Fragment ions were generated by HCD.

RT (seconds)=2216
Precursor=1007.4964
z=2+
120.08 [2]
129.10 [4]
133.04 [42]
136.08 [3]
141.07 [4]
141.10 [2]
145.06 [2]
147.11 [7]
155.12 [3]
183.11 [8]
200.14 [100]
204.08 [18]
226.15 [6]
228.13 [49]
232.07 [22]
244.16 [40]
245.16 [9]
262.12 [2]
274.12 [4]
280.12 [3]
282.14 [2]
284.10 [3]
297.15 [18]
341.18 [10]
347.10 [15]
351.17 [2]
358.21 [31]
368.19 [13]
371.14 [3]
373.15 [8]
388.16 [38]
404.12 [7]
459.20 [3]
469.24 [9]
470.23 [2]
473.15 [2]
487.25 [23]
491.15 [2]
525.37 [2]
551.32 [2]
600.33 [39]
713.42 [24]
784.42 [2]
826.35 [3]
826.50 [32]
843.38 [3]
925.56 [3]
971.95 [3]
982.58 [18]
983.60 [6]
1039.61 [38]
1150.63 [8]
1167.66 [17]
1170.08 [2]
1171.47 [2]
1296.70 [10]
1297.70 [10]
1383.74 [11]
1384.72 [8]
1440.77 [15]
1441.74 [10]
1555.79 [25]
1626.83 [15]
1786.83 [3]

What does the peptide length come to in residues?
Peptide length = 19 residues.

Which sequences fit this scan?
- NIC[+57.0215]AN[+0.9840]GSEQGGVLLLENPK, high

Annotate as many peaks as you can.
129.10 = y1-H2O; 133.04 = imm. C(cam); 145.06 = int(GS); 147.11 = y1; 200.14 = a2; 204.08 = int(C[+57.0215]A-CO); 226.15 = y2-H2O; 228.13 = b2; 232.07 = int(C[+57.0215]A); 244.16 = y2; 274.12 = int(IC[+57.0215]); 341.18 = y3-NH3; 347.10 = int(C[+57.0215]AN[+0.9840]); 358.21 = y3; 371.14 = b3-NH3; 388.16 = b3; 404.12 = int(C[+57.0215]AN[+0.9840]G); 459.20 = b4; 469.24 = y4-H2O; 470.23 = y4-NH3; 487.25 = y4; 600.33 = y5; 713.42 = y6; 826.50 = y7; 982.58 = y9; 1039.61 = y10; 1150.63 = y11-NH3; 1167.66 = y11; 1171.47 = b12-NH3; 1296.70 = y12; 1297.70 = y12 M+1; 1383.74 = y13; 1440.77 = y14; 1555.79 = y15; 1626.83 = y16

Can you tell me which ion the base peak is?
m/z 200.14 = a2; the first 2 residues (NI), charge 1+, minus CO.

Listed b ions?
b2, b3 and b4.

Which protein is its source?
Isoleucine--tRNA ligase, cytoplasmic (IARS1, P41252), residues 1086 to 1104.

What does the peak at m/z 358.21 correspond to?
It is y3 at m/z 358.21: the last 3 residues (NPK), charge 1+.